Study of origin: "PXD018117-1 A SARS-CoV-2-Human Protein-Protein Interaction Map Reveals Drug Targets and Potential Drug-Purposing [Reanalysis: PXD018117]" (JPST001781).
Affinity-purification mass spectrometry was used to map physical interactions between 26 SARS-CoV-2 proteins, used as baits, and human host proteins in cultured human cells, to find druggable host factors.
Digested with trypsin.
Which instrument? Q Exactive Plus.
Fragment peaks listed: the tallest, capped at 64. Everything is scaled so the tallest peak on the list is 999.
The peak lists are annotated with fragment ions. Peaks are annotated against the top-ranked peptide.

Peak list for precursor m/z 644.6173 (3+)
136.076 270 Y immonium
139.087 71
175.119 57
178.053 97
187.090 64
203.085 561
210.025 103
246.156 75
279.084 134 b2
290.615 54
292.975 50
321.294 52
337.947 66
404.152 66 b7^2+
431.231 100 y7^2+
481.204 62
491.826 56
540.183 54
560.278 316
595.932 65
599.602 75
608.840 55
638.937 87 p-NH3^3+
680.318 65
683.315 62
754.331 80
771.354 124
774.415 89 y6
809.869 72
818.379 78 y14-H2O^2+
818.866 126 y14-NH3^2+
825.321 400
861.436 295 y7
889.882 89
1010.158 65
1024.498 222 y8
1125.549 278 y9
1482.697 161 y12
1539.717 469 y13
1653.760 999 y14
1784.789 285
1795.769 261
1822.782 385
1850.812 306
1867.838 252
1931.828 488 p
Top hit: MM[Oxidation]NGGHYTYSENRVEK, probability 50% / M[Oxidation]MNGGHYTYSENRVEK, probability 40%
Positional isomers that this scan does not fully resolve.
Observed mass: 1930.830 Da